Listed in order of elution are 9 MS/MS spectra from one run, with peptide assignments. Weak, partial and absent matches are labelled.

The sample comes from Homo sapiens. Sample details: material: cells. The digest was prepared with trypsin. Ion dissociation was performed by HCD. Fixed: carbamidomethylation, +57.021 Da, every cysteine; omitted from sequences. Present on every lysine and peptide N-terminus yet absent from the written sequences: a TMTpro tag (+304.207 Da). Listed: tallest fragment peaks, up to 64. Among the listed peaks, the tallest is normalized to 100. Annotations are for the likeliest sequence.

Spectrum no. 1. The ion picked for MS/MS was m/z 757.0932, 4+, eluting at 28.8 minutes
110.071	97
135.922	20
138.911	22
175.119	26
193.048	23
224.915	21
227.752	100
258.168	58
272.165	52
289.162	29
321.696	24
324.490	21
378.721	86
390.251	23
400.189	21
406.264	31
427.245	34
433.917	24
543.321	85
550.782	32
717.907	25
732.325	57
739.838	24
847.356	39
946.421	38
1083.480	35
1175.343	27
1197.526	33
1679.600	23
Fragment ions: y1 +R = 175.119 | y2 +N = 289.162 | y6 = 732.325 | y7 +N[Deamidated] = 847.356 | y8 +V = 946.421 | y9 +H = 1083.480 | y10 +N = 1197.526 | b1 +T = 406.264 | b2 +H = 543.321 | b2++ = 272.165 | b3++ +V = 321.696 | b4++ +N = 378.721 | b5++ +P = 427.245 | y3-H2O = 400.189 | imm. H = 110.071
Call: THVNPMDEEENEVNHVN[Deamidated]GEQENR
Assignment confidence: firm
Molecular formula: C116[13C]7H190N36[15N]2O49S; Calculated monoisotopic mass: 3024.3440 Da; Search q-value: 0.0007

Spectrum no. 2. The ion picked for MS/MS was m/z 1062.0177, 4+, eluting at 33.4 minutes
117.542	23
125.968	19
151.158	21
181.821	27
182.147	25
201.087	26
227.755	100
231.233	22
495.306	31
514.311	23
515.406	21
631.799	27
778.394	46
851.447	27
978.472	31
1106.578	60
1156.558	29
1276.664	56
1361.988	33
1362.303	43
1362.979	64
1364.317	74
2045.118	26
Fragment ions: y6++ = 495.306 | b5 = 778.394 | b7 +AE = 978.472
Call: EASGEAEAEAEEADSGPVPGGERPAGEGQGEPTSRPK via the M+1 peak
Assignment confidence: speculative
Close rivals: EASGEAEAEAEEADSGPVPGGERPAGEGQ[Deamidated]GEPTSRPK - speculative

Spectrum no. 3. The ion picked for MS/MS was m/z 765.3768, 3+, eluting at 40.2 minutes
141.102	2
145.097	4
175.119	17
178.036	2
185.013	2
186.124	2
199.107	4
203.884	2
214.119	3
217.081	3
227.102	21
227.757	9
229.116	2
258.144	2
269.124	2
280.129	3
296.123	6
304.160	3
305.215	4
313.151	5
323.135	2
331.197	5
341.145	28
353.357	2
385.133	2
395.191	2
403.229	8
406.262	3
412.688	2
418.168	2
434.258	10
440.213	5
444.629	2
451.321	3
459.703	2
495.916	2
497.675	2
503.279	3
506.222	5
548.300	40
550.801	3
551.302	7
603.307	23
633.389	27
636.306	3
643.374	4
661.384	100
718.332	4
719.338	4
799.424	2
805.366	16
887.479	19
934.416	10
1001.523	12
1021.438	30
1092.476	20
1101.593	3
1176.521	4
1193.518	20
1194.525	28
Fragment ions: y1 +R = 175.119 | y2 +E = 304.160 | y3 +V = 403.229 | y5 +AE = 603.307 | y6 +D = 718.332 | y7 +S = 805.366 | y8 +E = 934.416 | y9 +S = 1021.438 | y10 +A = 1092.476 | y11 +T = 1193.518 | b1 +E = 434.258 | b2 +N = 548.300 | b3 +L = 661.384 | b5 +PE = 887.479 | b6 +N = 1001.523 | b3-H2O = 643.374 | a1 = 406.262 | a3 = 633.389 | int. NV-CO = 186.124 | int. PE-CO = 199.107 | int. NV = 214.119 | int. SE = 217.081 | int. PE = 227.102 | int. EV = 229.116 | int. PEN-H2O = 323.135 | int. PEN = 341.145 | int. PENV = 440.213 | intact tag = 305.215 | y6 isotope = 719.338 | y11 isotope = 1194.525
Call: ENLPENVTASESDAEVER via the M+1 peak
Assignment confidence: firm
Molecular formula: C88[13C]7H154N24[15N]2O39; Calculated monoisotopic mass: 2292.1042 Da; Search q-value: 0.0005

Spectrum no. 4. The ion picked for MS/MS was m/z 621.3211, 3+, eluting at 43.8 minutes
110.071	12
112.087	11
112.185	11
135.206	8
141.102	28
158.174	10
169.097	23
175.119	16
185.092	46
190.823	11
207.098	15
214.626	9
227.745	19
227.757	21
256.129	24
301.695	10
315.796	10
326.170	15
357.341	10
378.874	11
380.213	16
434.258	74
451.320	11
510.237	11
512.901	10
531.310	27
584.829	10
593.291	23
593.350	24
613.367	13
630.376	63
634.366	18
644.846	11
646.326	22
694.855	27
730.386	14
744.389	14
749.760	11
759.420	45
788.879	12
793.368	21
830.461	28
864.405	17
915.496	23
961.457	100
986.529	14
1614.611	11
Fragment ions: y2 +ST = 207.098 | y8 = 793.368 | y9 +A = 864.405 | y10 +P = 961.457 | b1 +E = 434.258 | b2 +P = 531.310 | b3 +V = 630.376 | b4 +E = 759.420 | b5 +A = 830.461 | int. PAS = 256.129 | int. PVE = 326.170
Call: EPVEAAPAAEPVPAST and a sodium ion in place of a proton (+21.982 Da), position not fixed by the fragments
Assignment confidence: good

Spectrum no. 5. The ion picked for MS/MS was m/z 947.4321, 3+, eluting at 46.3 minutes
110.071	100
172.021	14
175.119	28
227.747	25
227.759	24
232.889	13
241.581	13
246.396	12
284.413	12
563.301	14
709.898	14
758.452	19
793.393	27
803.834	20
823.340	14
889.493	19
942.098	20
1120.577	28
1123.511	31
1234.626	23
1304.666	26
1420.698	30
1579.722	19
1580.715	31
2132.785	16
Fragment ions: y1 +R = 175.119 | y6 = 758.452 | y7 +M = 889.493 | y11 = 1304.666 | y13 +CD = 1579.722 | b2 +EE = 563.301 | b4 +TE = 793.393 | b7 +ENS = 1123.511 | b11++ = 803.834 | imm. H = 110.071 | y13 isotope = 1580.715
Call: EETEENSHCDANTEMQQILTR via the M+1 peak
Assignment confidence: good
Molecular formula: C107[13C]7H184N32[15N]2O46S2; Calculated monoisotopic mass: 2838.2721 Da; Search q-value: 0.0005

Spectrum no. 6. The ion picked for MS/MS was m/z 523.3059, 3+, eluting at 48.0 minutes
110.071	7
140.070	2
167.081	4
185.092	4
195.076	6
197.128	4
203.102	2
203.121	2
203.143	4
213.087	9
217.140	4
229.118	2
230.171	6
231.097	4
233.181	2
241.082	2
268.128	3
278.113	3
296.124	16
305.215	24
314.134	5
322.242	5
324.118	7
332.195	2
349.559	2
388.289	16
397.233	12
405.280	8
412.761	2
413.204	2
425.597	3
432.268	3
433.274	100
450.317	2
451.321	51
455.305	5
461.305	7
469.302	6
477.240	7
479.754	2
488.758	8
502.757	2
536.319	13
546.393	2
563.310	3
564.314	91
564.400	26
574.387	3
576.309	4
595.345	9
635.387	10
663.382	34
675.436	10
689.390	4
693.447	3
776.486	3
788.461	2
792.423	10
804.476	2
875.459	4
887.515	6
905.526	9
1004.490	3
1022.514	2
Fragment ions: y1 +K = 451.321 | y2 +L = 564.400 | y3 +E = 693.447 | y4 +T[Dehydrated] = 776.486 | y5 +E = 905.526 | b1 +Q = 433.274 | b2 +M = 564.314 | b3 +V = 663.382 | b4 +E = 792.423 | b5 +T[Dehydrated] = 875.459 | y2-H2O = 546.393 | y3-H2O = 675.436 | y5-H2O = 887.515 | a1 = 405.280 | a2 = 536.319 | a3 = 635.387 | int. ET[Dehydrated]-CO = 185.092 | int. ET[Dehydrated]-H2O = 195.076 | int. ET[Dehydrated] = 213.087 | int. VE = 229.118 | intact tag = 305.215
Call: QMVET[Dehydrated]ELK
Assignment confidence: good
Molecular formula: C57[13C]14H120N12[15N]4O20S; Calculated monoisotopic mass: 1566.8937 Da

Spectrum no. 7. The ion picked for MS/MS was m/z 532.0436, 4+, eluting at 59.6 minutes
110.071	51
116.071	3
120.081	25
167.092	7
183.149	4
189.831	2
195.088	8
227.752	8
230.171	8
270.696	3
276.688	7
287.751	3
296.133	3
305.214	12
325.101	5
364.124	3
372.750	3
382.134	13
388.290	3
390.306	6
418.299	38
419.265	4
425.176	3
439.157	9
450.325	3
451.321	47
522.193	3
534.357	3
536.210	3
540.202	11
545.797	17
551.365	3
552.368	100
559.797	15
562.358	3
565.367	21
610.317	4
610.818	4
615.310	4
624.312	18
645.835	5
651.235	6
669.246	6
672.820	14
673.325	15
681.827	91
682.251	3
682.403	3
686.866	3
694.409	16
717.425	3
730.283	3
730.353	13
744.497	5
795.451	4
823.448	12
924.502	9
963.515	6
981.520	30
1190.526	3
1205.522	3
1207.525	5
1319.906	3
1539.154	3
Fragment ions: y1 +K = 451.321 | y2 +T = 552.368 | y2++ = 276.688 | b1 +L = 418.299 | b2 +F = 565.367 | b3 +E = 694.409 | b4 +E = 823.448 | b5 +T = 924.502 | b6 +G = 981.520 | b7++ +H = 559.797 | b8++ +E = 624.312 | b9++ +D = 681.827 | b10++ +P = 730.353 | y2-H2O = 534.357 | y4-H2O = 744.497 | y4-H2O++ = 372.750 | b6-H2O = 963.515 | b8-H2O++ = 615.310 | b9-H2O++ = 672.820 | a1 = 390.306 | a4 = 795.451 | int. GH-CO = 167.092 | int. GH = 195.088 | int. TGH = 296.133 | int. HED-H2O = 364.124 | int. HED = 382.134 | int. ETGH = 425.176 | int. GHED = 439.157 | imm. H = 110.071 | imm. F = 120.081 | intact tag = 305.214 | b9-H2O++ isotope = 673.325
Call: LFEETGHEDPITK via the M+1 peak
Assignment confidence: firm
Molecular formula: C83[13C]14H152N18[15N]4O30; Calculated monoisotopic mass: 2123.1396 Da; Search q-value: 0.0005

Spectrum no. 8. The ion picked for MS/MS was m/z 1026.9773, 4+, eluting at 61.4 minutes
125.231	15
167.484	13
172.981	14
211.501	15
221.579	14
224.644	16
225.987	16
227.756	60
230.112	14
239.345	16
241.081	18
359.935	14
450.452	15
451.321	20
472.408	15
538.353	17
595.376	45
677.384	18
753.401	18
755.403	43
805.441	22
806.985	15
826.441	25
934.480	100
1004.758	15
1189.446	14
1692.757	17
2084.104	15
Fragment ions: y1 +K = 451.321 | y2 +S = 538.353 | y3 +G = 595.376 | y4 +C = 755.403 | y5 +A = 826.441 | b4 = 677.384 | b5 +Q = 805.441 | b6 +E = 934.480 | int. QT = 230.112
Call: AATEQEPLEGTEQTLDAEEEQEESEEAACGSK via the M+1 peak
Assignment confidence: good
Molecular formula: C155[13C]14H269N39[15N]4O72S; Calculated monoisotopic mass: 4102.8781 Da; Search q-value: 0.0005

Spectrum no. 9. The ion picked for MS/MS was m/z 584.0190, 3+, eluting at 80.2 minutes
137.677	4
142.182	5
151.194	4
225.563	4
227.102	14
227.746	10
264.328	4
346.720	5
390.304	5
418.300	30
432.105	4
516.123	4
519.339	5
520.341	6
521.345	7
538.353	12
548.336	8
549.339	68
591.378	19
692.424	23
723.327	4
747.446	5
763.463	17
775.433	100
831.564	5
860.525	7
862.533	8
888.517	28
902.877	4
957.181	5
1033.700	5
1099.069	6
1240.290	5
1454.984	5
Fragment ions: y2 +S[Dehydrated]K = 520.341 | y3 +A = 591.378 | y4 +T = 692.424 | y4++ = 346.720 | y5 +A = 763.463 | y6 +V = 862.533 | b1 +L = 418.300 | b2 +M = 549.339 | b4 +PE = 775.433 | b5 +I = 888.517 | a1 = 390.304 | a2 = 521.345 | a5 = 860.525 | int. PE = 227.102
Call: LMPEIVATAS[Dehydrated]K
Assignment confidence: fair
Close rivals: LMPEIVAT[Dehydrated]ASK - speculative